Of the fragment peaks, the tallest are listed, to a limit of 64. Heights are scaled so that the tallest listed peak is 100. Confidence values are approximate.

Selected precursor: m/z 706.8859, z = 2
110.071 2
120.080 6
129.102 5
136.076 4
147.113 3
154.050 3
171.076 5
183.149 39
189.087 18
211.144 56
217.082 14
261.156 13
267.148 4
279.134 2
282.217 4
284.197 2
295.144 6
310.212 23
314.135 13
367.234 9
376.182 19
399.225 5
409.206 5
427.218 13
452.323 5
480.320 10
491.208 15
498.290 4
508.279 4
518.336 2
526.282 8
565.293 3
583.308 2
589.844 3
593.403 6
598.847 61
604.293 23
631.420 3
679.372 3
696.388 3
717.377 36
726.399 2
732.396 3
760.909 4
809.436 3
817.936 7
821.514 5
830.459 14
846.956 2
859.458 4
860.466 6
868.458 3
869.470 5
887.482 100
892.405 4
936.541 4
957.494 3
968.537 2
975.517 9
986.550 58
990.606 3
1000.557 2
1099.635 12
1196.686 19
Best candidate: SEPLVGIILDN(+0.98)GGK 0.99
Modified residues: deamidation on N11; Elemental formula: C62H105N15O22; Explained intensity: 85%; Backbone bonds with an ion: 11 of 13; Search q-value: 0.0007; Measured neutral mass: 1411.757 Da
Interpreted peaks:
  147.113 y1+
  261.156 y3+
  376.182 y4+
  491.208 y5+
  604.293 y6+
  717.377 y7+
  830.459 y8+
  887.482 y9+
  986.550 y10+
  1099.635 y11+
  1196.686 y12+
  598.847 y12++
  217.082 b2+
  314.135 b3+
  427.218 b4+
  526.282 b5+
  583.308 b6+
  696.388 b7+
  129.102 y1-H2O+
  869.470 y9-H2O+
  968.537 y10-H2O+
  589.844 y12-H2O++
  409.206 b4-H2O+
  508.279 b5-H2O+
  565.293 b6-H2O+
  189.087 a2+
  399.225 a4+
  498.290 a5+
  183.149 internal PL-CO
  211.144 internal PL
  284.197 internal GII
  310.212 internal PLV
  367.234 internal PLVG
  480.320 internal PLVGI
  593.403 internal PLVGII

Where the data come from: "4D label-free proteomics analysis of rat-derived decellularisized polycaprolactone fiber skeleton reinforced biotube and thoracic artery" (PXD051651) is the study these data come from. Species: Rattus norvegicus. The study profiles the proteins in two decellularized rat-derived scaffolds to judge their capacity to induce vascular regeneration as vascular grafts. It compares a decellularized polycaprolactone fiber skeleton reinforced biotube with decellularized thoracic artery using label-free proteomics. Conditions of this sample: material: decellularized polycaprolactone fiber reinforced biotube. Cleaved with trypsin. Spectra were acquired by HCD fragmentation; the instrument was Orbitrap Fusion.